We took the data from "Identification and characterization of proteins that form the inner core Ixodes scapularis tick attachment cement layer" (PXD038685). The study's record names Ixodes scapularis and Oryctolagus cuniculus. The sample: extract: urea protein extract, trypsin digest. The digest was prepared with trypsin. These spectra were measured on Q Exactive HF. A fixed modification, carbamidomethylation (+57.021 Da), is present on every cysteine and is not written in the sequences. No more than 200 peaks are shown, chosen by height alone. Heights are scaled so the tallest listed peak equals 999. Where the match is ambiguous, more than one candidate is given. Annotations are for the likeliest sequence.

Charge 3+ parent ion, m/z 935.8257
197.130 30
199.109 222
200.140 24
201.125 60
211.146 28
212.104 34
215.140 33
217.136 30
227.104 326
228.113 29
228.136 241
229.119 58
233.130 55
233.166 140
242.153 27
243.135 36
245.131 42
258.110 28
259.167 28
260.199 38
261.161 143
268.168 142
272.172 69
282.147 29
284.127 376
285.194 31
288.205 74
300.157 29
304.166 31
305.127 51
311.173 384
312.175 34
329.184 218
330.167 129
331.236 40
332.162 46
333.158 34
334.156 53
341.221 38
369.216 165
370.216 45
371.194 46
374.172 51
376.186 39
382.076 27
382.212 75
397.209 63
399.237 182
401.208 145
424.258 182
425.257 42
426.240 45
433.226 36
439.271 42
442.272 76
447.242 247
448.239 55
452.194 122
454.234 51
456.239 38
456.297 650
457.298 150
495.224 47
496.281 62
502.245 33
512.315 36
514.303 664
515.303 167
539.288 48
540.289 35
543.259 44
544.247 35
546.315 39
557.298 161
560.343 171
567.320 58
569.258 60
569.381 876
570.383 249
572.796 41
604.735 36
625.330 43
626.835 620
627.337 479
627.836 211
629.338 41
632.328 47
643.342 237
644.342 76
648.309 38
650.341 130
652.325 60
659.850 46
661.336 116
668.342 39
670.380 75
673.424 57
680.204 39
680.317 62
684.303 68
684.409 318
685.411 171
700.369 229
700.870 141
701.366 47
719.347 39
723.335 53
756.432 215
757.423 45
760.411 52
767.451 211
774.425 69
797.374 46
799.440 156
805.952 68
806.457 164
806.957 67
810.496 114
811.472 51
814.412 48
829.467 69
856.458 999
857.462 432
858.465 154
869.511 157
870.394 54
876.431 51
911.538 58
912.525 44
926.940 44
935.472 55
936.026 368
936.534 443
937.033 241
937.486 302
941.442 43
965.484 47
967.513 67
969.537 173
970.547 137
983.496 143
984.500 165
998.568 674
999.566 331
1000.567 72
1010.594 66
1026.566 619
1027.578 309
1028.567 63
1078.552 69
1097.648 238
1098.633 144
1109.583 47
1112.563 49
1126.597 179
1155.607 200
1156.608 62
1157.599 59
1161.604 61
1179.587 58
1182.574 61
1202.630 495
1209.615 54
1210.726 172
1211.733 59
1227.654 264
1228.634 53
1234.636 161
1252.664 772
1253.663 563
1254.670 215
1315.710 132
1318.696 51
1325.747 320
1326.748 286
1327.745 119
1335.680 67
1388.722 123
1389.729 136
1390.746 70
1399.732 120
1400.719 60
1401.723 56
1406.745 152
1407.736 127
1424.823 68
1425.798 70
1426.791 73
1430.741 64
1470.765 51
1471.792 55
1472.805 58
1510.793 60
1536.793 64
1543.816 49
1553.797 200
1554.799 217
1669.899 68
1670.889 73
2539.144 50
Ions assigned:
| m/z | ion |
|---|---|
| 856.46 | y8+ |
| 569.38 | y5+ |
| 1252.66 | y12+ |
| 456.30 | y4+ |
| 626.84 | y12++ |
| 1026.57 | y10+ |
| 1253.66 | y12+ iso1 |
| 627.34 | y12++ iso1 |
| 857.46 | y8+ iso1 |
| 311.17 | b3-H2O+ |
| 284.13 | internal PEG |
| 227.10 | internal PE |
| 684.41 | y6+ |
| 1027.58 | y10+ iso1 |
| 570.38 | y5+ iso1 |
| 228.14 | b2+ |
| 700.37 | y13++ |
| 199.11 | internal PE-CO |
| 329.18 | b3+ |
| 1554.80 | y15-NH3+ |
| 1254.67 | y12+ iso2 |
| 627.84 | y12++ iso2 |
| 1155.61 | y11+ |
| 1553.80 | b14+ |
| 424.26 | b4-H2O+ |
| 969.54 | y9+ |
| 685.41 | y6+ iso1 |
| 984.50 | b9+ |
| 557.30 | b5+ |
| 1234.64 | b11+ |
| 799.44 | y7+ |
| 858.47 | y8+ iso2 |
| 1406.75 | b13+ |
| 457.30 | y4+ iso1 |
| 401.21 | internal ATLD |
| 700.87 | y13++ iso1 |
| 970.55 | y9+ iso1 |
| 1389.73 | b13-H2O+ iso1 |
| 330.17 | internal TLD |
| 1407.74 | b13+ iso1 |
| 1388.72 | b13-H2O+ |
| 452.19 | internal AENH |
| 1399.73 | y13+ |
| 442.27 | b4+ |
| 670.38 | b6+ |
| 288.21 | y2+ |
| 1536.79 | b14-NH3+ |
| 397.21 | internal PEGL |
| 1156.61 | y11+ iso1 |
| 569.26 | internal PEGLGD |
| 201.13 | internal LD-CO |
| 229.12 | internal LD |
| 374.17 | internal FPE |
| 454.23 | internal PEGLG |
| 1470.77 | y14+ |
| 539.29 | b5-H2O+ |
| 701.37 | y13++ iso2 |
| 439.27 | y4-NH3+ |
| 245.13 | internal FP |
| 425.26 | b4-H2O+ iso1 |
| 540.29 | b5-H2O+ iso1 |
| 312.18 | b3-H2O+ iso1 |
| 215.14 | internal TL |
| 285.19 | y5++ |
| 217.14 | internal FP-CO |
| 197.13 | internal TL-H2O |
| 300.16 | internal DLA |
| 211.15 | internal LP |
| 200.14 | a2+ |
Proposed sequence: [+43.0058]-LATLDLAENHLTAFPEGLGDDLPALR 0.90
Chemical formula: C124H197N33O41; Theoretical neutral mass: 2804.4345 Da; Error: +7.4 ppm; Bonds covered: 19 of 25; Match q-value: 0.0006; Protein: Secreted protein, putative (8033134, B7PY91); Protein positions: 210-235; Neutral mass: 2804.455 Da